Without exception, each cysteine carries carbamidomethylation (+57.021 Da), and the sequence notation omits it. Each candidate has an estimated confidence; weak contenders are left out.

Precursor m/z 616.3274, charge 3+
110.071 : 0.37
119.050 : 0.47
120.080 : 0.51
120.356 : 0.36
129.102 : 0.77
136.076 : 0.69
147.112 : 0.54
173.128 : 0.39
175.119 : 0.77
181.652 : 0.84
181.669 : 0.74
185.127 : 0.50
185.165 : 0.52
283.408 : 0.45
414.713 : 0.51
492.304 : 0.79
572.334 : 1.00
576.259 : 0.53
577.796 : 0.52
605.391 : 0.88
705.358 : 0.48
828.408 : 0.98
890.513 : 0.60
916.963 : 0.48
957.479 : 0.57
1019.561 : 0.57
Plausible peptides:
1) RHVVIVADEPSGPDDLK: 0.90
PTMs: none; Chemical formula: C80H131N23O27; Monoisotopic mass: 1845.9585 Da; Precursor mass error: +1.0 ppm; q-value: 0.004; From protein: SteA-like C-terminal domain-containing protein (Rv1697, O33198); Organism: Mycobacterium tuberculosis; Residues whose order the peaks leave open: R1-V4, V6-D8, P10-L16
Identified fragments: {"imm(H)": 110.071, "y1-H2O": 129.102, "y1": 147.112, "y8²⁺": 414.713, "b4": 492.304, "b5": 605.391, "y8": 828.408, "b8": 890.513, "b9": 1019.561}

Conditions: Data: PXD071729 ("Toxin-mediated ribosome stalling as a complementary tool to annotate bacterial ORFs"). The sample was taken from Mycobacterium tuberculosis H37Rv. The proteins underwent trypsin digestion. Which instrument? Orbitrap Eclipse.